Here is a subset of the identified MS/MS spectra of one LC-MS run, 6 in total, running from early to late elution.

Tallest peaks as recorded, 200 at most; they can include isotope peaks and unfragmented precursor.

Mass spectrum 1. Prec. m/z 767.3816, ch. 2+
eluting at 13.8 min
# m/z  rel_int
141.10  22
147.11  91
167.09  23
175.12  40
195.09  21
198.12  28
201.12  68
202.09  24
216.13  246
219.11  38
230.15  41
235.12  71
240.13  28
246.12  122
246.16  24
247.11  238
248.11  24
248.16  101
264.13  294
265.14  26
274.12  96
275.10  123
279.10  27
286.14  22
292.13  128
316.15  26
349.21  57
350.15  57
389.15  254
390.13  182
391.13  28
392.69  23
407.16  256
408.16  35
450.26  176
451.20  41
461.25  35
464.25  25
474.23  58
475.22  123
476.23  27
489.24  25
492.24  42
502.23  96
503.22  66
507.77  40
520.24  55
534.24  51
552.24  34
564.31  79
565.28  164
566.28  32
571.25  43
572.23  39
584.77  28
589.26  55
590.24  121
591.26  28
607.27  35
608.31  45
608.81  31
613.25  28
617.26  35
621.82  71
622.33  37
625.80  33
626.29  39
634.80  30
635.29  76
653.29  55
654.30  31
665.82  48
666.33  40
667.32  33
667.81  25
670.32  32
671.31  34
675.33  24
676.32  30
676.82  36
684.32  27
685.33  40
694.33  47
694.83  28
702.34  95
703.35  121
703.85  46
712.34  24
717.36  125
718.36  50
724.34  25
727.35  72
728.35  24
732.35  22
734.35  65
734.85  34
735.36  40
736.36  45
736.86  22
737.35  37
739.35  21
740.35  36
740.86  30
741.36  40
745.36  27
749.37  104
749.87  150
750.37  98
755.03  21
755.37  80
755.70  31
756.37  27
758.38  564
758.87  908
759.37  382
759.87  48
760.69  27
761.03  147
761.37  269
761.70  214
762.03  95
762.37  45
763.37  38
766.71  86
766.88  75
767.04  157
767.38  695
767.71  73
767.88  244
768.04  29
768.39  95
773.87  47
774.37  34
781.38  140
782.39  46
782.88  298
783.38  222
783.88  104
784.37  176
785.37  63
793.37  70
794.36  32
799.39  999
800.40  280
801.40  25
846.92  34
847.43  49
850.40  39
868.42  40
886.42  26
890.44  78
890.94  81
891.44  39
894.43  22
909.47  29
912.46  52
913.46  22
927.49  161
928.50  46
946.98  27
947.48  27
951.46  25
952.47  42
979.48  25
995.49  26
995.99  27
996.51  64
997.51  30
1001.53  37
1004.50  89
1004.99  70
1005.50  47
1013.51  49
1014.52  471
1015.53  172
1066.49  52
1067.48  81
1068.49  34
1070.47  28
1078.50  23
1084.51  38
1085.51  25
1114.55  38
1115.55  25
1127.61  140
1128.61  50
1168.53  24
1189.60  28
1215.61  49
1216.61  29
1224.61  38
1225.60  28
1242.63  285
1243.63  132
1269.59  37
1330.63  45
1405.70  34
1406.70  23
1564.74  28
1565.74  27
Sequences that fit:
* QYDISKPHDTTTK: very high, 99%
Matched intensity: 61%
Explained peaks:
799.39 → y7
758.87 → precursor-NH3 2+
767.38 → precursor 2+
758.38 → precursor-H2O 2+
1014.52 → y9
759.37 → precursor-NH3 2+ isotope
264.13 → a2
1242.63 → y11
800.40 → y7 isotope
407.16 → b3
389.15 → b3-H2O
216.13 → SK internal
767.88 → precursor 2+ isotope
390.13 → b3-NH3
450.26 → y4
1015.53 → y9 isotope
565.28 → y5
927.49 → y8
781.38 → y7-H2O
1127.61 → y10
1243.63 → y11 isotope
292.13 → b2
717.36 → b6-H2O
275.10 → b2-NH3
703.35 → y12 2+
248.16 → y2
274.12 → b2-H2O
502.23 → b4-H2O
702.34 → y6
768.39 → precursor 2+ 2nd isotope
147.11 → y1
1067.48 → b9-NH3
564.31 → y10 2+
635.29 → b11-NH3 2+
235.12 → PH internal
621.82 → y11 2+
201.12 → IS internal
503.22 → b4-NH3
996.51 → y9-H2O
350.15 → PHD internal
349.21 → y3
520.24 → b4
653.29 → PHDTTT internal
589.26 → b5-H2O
1066.49 → b9-H2O
1128.61 → y10 isotope
718.36 → b6-H2O isotope
759.87 → precursor-NH3 2+ 2nd isotope
694.33 → b12 2+
782.39 → y7-H2O isotope
928.50 → y8 isotope
703.85 → y12 2+ isotope
492.24 → a4
451.20 → PHDT internal
230.15 → y2-H2O
507.77 → y9 2+
1084.51 → b9
607.27 → b5
408.16 → b3 isotope
1405.70 → y12
552.24 → PHDTT internal
1068.49 → b9-NH3 isotope
566.28 → y5 isotope
997.51 → y9-H2O isotope
634.80 → b11-H2O 2+
909.47 → y8-H2O
391.13 → b3-NH3 isotope
694.83 → b12 2+ isotope
198.12 → SK-H2O internal
279.10 → YD internal
265.14 → a2 isotope
316.15 → DIS internal
801.40 → y7 2nd isotope
464.25 → y8 2+
1085.51 → b9 isotope
1168.53 → b10-NH3
1406.70 → y12 isotope

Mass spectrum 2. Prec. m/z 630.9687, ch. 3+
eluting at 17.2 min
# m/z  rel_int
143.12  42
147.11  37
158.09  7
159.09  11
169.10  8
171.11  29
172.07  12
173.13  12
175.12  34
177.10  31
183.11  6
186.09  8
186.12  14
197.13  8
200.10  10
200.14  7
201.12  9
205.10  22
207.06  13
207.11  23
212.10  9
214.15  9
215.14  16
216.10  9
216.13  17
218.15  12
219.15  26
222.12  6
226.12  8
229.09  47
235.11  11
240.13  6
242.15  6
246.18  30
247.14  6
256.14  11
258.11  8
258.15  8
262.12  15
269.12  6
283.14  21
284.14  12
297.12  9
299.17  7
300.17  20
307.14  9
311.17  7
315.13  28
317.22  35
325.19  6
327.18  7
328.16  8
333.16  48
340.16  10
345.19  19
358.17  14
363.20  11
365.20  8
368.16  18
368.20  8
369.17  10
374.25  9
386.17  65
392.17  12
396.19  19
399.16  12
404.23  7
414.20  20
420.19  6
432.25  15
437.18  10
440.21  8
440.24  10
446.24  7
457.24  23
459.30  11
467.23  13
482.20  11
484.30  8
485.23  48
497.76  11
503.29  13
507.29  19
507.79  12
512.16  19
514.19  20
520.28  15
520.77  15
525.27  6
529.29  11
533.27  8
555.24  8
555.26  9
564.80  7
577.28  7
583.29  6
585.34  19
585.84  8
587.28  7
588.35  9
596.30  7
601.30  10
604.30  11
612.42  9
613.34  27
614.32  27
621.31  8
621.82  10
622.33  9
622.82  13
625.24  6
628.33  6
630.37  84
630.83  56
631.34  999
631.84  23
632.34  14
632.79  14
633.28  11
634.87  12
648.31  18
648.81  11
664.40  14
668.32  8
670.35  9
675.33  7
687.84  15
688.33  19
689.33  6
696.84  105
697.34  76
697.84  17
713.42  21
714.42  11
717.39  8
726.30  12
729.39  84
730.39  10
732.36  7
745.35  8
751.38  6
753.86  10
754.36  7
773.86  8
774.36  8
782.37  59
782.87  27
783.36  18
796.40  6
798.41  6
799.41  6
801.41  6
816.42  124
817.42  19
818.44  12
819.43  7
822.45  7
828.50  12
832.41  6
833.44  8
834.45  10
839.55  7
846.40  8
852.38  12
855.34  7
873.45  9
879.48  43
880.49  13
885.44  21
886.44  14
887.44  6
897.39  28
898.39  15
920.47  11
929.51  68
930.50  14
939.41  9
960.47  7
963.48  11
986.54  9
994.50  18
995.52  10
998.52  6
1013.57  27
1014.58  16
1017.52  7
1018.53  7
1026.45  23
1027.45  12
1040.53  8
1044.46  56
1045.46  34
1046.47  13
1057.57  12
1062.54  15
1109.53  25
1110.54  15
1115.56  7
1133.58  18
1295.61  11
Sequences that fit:
* GGNVGNPWDDGPHEGVRK: very high, 99%
Matched intensity: 18%
Explained peaks:
696.84 → y12 2+
697.34 → y12 2+ isotope
782.37 → b8
229.09 → b3
879.48 → y8
147.11 → y1
897.39 → b9
1109.53 → y10
514.19 → PWDD internal
300.17 → a4
688.33 → y12-NH3 2+
994.50 → y9
368.16 → b5-NH3
648.31 → y11 2+
697.84 → y12 2+ 2nd isotope
687.84 → y12-H2O 2+
898.39 → b9 isotope
1110.54 → y10 isotope
880.49 → y8 isotope
399.16 → PWD internal
648.81 → y11 2+ isotope
459.30 → y4
1295.61 → y11
482.20 → b6-NH3
363.20 → y6 2+
497.76 → y9 2+
159.09 → imm. W
440.24 → y8 2+
753.86 → y13 2+
588.35 → y5
555.26 → y10 2+
368.20 → VGNP internal
774.36 → y14-NH3 2+ isotope
773.86 → y14-NH3 2+
745.35 → y13-NH3 2+
328.16 → b4
754.36 → y13 2+ isotope
822.45 → y7
269.12 → GNP internal

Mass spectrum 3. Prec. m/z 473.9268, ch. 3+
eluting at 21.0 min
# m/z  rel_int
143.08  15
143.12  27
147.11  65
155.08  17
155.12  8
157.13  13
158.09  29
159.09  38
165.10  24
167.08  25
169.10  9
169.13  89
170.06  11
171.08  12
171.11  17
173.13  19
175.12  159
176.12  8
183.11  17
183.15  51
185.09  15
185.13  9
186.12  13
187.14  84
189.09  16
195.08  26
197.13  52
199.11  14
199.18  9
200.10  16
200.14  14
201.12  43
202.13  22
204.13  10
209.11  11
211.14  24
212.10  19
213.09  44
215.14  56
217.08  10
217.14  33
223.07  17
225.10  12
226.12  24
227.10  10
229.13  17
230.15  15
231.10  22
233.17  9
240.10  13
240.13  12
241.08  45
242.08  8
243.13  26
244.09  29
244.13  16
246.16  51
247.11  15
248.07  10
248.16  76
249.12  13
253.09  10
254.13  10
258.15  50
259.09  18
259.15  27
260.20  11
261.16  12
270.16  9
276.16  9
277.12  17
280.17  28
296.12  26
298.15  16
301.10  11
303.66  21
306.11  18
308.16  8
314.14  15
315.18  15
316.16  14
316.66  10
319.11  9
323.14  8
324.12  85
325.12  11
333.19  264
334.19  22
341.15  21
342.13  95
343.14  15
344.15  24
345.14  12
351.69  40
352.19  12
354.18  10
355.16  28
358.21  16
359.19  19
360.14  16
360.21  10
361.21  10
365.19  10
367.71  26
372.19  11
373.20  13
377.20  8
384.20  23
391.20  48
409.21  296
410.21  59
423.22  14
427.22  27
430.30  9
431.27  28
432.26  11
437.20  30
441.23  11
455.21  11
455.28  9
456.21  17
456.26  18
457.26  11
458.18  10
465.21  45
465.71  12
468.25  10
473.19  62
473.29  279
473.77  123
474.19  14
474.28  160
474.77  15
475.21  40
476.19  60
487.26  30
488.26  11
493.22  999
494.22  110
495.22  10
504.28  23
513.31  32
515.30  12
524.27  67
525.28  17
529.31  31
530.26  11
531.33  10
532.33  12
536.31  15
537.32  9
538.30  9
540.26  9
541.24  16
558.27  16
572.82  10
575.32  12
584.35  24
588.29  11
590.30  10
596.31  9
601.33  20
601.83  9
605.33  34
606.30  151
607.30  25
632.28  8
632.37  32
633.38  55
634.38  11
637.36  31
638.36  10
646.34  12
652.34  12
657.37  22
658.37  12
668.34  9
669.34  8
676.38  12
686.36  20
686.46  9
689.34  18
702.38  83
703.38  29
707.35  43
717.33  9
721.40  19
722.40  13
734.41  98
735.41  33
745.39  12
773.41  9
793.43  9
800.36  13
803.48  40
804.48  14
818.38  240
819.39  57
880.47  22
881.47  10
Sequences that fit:
* KDQWKPIFETK: high, 90%
Matched intensity: 10%
Explained peaks:
734.41 → y6
248.16 → y2
524.27 → y4
147.11 → y1
159.09 → imm. W
735.41 → y6 isotope
637.36 → y5
355.16 → b3-NH3
367.71 → y6 2+
226.12 → b2-H2O
686.36 → b5
359.19 → y3-H2O
525.28 → y4 isotope
244.13 → b2
558.27 → b4
541.24 → b4-NH3
230.15 → y2-H2O
646.34 → y10 2+
658.37 → a5
372.19 → b3
227.10 → b2-NH3
354.18 → b3-H2O
638.36 → y5 isotope
254.13 → y4-NH3 2+
468.25 → precursor-NH3 3+
540.26 → b4-H2O
377.20 → y3

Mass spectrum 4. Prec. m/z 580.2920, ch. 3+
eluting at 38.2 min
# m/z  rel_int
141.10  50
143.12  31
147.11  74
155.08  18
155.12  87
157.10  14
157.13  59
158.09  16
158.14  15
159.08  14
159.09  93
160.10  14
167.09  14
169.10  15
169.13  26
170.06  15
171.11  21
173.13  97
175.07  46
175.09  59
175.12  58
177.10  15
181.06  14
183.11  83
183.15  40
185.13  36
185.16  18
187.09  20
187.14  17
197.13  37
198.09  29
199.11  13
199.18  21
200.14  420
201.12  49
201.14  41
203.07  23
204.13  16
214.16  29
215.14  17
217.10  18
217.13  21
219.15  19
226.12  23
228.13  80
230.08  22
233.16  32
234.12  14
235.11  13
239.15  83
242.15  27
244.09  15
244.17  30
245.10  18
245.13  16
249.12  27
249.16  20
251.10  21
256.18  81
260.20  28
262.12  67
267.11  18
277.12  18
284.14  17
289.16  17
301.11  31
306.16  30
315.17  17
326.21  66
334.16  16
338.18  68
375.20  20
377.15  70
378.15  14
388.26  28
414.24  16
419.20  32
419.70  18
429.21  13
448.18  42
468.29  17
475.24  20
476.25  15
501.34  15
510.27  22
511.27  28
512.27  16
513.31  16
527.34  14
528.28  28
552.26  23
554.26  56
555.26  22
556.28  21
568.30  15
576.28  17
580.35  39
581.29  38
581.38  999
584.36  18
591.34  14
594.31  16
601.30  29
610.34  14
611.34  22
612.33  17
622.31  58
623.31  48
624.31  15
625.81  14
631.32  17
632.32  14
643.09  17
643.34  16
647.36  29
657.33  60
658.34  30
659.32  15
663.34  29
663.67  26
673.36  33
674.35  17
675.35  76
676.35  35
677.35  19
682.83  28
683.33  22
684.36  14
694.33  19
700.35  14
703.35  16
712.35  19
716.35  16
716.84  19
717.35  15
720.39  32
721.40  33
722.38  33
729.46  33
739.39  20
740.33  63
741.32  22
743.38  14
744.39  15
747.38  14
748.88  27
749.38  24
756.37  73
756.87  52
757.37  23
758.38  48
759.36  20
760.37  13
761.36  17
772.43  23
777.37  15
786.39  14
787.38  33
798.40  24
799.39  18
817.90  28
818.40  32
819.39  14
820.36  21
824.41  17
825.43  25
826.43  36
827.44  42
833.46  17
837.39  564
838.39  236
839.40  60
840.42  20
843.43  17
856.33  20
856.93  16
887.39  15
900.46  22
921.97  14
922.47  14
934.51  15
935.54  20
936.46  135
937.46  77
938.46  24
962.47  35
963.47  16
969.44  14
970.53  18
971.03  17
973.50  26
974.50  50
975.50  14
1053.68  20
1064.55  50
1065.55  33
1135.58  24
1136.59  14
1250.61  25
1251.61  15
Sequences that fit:
* NIFNDAKVPWSEYR: very high, 99%
Matched intensity: 34%
Explained peaks:
837.39 → y6
200.14 → a2
838.39 → y6 isotope
936.46 → y7
159.09 → imm. W
228.13 → b2
937.46 → y7 isotope
756.37 → y12 2+
377.15 → FND internal
338.18 → y2
740.33 → y5
839.40 → y6 2nd isotope
175.12 → y1
554.26 → y4
756.87 → y12 2+ isotope
1064.55 → y8
448.18 → FNDA internal
201.14 → a2 isotope
1065.55 → y8 isotope
419.20 → y6 2+
301.11 → NDA internal
682.83 → y11 2+
1250.61 → y10
1135.58 → y9
938.46 → y7 2nd isotope
757.37 → y12 2+ 2nd isotope
683.33 → y11 2+ isotope
555.26 → y4 isotope
820.36 → y6-NH3
375.20 → b3
419.70 → y6 2+ isotope
315.17 → DAK internal
414.24 → DAKV internal
158.09 → y1-NH3
1251.61 → y10 isotope
568.30 → y9 2+
160.10 → imm. W isotope
1136.59 → y9 isotope
625.81 → y10 2+
378.15 → FND internal isotope
429.21 → NDAK internal

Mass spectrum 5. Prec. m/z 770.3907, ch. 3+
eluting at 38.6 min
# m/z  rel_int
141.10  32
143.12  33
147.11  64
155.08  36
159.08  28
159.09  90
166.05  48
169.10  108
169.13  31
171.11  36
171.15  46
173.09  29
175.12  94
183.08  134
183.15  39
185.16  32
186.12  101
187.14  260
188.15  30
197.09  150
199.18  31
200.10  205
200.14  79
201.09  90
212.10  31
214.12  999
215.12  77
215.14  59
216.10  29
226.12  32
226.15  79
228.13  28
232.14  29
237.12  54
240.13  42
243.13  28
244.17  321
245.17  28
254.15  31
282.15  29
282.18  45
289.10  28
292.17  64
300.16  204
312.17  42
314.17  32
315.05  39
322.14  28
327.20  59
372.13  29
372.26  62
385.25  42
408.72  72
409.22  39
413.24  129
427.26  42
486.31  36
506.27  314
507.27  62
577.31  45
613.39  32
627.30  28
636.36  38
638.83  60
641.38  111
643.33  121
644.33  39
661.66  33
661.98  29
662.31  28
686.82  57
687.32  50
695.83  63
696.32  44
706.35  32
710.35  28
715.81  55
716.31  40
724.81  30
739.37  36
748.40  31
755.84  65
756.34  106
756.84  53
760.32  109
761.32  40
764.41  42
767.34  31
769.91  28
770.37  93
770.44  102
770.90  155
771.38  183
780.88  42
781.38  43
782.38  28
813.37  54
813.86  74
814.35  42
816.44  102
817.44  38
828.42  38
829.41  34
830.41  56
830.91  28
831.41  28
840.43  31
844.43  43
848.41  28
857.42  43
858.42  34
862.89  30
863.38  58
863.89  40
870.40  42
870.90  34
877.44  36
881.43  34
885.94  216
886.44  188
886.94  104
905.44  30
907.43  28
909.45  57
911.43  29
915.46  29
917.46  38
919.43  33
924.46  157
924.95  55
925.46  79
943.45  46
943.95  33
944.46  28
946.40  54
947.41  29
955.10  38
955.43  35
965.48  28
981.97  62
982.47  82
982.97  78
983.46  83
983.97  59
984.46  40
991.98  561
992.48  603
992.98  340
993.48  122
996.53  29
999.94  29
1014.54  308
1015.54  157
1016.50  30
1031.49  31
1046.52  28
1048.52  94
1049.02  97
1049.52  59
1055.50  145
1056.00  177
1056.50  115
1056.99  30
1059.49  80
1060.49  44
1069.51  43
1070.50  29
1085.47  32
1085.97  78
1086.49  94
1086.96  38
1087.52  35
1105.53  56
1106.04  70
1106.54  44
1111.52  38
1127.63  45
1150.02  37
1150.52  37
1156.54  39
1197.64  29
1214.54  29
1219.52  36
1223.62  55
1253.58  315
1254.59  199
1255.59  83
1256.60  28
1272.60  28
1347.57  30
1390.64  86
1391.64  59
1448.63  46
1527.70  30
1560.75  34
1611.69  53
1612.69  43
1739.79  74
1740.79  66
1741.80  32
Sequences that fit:
* VNIPDERFDWLC(+57.02)QTYKPK: very high, 99%
Matched intensity: 35%
Explained peaks:
214.12 → b2
992.48 → y15 2+ isotope
991.98 → y15 2+
992.98 → y15 2+ 2nd isotope
244.17 → y2
885.94 → y13 2+
886.44 → y13 2+ isotope
924.46 → y7
197.09 → b2-NH3
993.48 → y15 2+ 3rd isotope
760.32 → PDERFD internal
886.94 → y13 2+ 2nd isotope
186.12 → a2
1049.02 → y16 2+ isotope
1048.52 → y16 2+
159.09 → imm. W
226.15 → y2-H2O
925.46 → y7 isotope
215.12 → b2 isotope
1106.04 → y17 2+ isotope
147.11 → y1
372.26 → y3
1049.52 → y16 2+ 2nd isotope
327.20 → b3
1105.53 → y17 2+
1223.62 → y9
943.45 → y14 2+
1106.54 → y17 2+ 2nd isotope
1069.51 → b9-NH3
761.32 → PDERFD internal isotope
661.66 → y15 3+
943.95 → y14 2+ isotope
1527.70 → b12-H2O
661.98 → y15 3+ isotope
245.17 → y2 isotope
944.46 → y14 2+ 2nd isotope
662.31 → y15 3+ 2nd isotope
1272.60 → b10
907.43 → y7-NH3

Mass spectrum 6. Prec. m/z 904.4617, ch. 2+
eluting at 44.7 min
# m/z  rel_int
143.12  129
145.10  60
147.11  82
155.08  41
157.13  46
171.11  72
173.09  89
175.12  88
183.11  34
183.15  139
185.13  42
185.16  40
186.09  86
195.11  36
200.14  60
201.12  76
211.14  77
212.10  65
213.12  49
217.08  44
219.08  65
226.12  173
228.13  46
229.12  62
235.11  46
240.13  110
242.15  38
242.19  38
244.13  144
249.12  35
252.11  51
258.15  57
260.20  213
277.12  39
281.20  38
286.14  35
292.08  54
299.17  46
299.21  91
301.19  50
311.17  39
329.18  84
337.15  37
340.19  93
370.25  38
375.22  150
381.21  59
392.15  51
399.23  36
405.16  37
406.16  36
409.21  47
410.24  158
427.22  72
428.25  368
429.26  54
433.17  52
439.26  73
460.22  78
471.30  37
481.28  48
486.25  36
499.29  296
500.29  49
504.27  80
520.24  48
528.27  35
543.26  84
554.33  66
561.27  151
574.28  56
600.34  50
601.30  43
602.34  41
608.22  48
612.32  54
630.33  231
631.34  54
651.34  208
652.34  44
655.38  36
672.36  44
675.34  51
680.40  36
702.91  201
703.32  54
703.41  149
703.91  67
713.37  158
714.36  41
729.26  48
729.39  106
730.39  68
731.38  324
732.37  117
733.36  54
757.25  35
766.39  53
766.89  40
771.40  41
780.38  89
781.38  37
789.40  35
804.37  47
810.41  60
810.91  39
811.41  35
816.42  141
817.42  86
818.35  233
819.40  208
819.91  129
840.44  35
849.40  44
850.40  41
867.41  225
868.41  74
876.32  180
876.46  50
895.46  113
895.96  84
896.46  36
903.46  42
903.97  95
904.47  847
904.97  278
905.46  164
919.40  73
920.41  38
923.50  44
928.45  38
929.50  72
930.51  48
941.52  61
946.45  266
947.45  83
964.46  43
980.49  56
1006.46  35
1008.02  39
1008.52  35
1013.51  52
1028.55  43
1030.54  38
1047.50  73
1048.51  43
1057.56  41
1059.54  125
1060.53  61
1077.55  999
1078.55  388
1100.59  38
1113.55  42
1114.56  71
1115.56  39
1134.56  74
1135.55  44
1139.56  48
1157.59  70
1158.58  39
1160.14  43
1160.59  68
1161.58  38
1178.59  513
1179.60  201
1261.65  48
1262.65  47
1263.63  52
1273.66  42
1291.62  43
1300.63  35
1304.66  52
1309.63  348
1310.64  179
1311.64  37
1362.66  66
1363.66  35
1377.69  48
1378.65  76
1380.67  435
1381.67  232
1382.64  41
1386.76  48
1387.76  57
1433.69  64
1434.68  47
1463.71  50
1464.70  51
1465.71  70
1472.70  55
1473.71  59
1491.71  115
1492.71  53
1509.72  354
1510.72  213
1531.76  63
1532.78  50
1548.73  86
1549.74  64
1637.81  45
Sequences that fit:
* GLKEAMTPLSEFEDKL: very high, 99%
Matched intensity: 55%
Explained peaks:
1077.55 → y9
1178.59 → y10
1380.67 → y12
1078.55 → y9 isotope
428.25 → b4
1509.72 → y13
1309.63 → y11
731.38 → b7
499.29 → b5
1381.67 → y12 isotope
630.33 → b6
867.41 → y7
260.20 → y2
1510.72 → y13 isotope
651.34 → y5
819.40 → y14 2+
1179.60 → y10 isotope
1310.64 → y11 isotope
713.37 → b7-H2O
410.24 → b4-H2O
375.22 → y3
244.13 → DK internal
183.15 → PL-CO internal
819.91 → y14 2+ isotope
143.12 → a2
1059.54 → y9-H2O
1491.71 → y13-H2O
895.46 → precursor-H2O 2+
240.13 → KE-H2O internal
299.21 → b3
780.38 → y6
1548.73 → b14
329.18 → KEA internal
895.96 → precursor-H2O 2+ isotope
504.27 → y4
460.22 → KEAM internal
211.14 → PL internal
201.12 → LS internal
868.41 → y7 isotope
427.22 → PLSE internal
171.11 → b2
1157.59 → b11
1160.59 → y10-H2O
1362.66 → y12-H2O
1549.74 → b14 isotope
1433.69 → b13
941.52 → b9
1060.53 → y9-H2O isotope
258.15 → KE internal
574.28 → PLSEF internal
980.49 → y8
429.26 → b4 isotope
612.32 → b6-H2O
631.34 → b6 isotope
1492.71 → y13-H2O isotope
1304.66 → b12
392.15 → FED internal
500.29 → b5 isotope
520.24 → FEDK internal
481.28 → b5-H2O
1637.81 → y14
849.40 → y7-H2O
923.50 → b9-H2O
652.34 → y5 isotope
217.08 → SE internal
1028.55 → b10
1291.62 → y11-H2O
850.40 → y7-H2O isotope
714.36 → b7-H2O isotope
1158.58 → b11 isotope
311.17 → KEA-H2O internal
277.12 → EF internal
1161.58 → y10-H2O isotope
281.20 → b3-H2O
242.19 → y2-H2O
781.38 → y6 isotope
1311.64 → y11 2nd isotope
406.16 → EFE internal
399.23 → TPLS internal
896.46 → precursor-H2O 2+ 2nd isotope
249.12 → EF-CO internal
1363.66 → y12-H2O isotope
183.11 → LS-H2O internal

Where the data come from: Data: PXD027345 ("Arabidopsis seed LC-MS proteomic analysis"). Organism: Arabidopsis thaliana. Sample conditions: strain: Columbia-0; material: germinating seeds; genotype: wild type; extract: total protein, chloroform/methanol precipitation, tryptic digest. Digestion protease: trypsin. Measured on Q Exactive HF (HCD).